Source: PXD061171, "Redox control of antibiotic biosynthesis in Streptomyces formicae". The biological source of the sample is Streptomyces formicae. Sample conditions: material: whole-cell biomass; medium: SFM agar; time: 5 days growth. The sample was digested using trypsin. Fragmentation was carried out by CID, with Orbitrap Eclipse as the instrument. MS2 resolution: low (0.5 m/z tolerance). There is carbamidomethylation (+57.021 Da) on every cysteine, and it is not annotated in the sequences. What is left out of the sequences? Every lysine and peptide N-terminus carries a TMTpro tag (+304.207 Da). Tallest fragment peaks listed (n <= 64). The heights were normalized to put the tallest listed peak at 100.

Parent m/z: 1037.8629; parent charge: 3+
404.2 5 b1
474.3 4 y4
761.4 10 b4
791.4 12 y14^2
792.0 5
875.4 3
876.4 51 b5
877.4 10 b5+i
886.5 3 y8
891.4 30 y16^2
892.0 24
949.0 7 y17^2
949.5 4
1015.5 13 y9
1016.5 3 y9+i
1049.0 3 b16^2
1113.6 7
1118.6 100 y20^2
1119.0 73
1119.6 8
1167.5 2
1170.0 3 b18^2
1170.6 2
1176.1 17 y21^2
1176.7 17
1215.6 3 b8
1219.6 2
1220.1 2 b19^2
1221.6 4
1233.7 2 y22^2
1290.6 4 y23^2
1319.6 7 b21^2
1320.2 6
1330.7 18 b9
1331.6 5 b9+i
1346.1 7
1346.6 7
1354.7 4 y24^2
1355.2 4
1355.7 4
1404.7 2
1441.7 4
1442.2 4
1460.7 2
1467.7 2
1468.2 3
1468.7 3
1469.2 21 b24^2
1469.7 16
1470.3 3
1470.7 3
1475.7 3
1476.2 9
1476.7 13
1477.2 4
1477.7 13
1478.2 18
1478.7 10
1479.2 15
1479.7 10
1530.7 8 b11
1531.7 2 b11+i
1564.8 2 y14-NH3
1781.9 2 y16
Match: VQNDDPLEDAEPVRVDELVAEAIDR
Certainty: 99%
Alternatives: none found
Modified residues: only the fixed ones
Elemental formula: C126[13C]7H216N34[15N]2O49
Matched intensity: 53%
Neutral mass: 3110.567 Da
Order taken from the database: P6-E8, A10-E11, P12-D16, A20-E21, A22-D24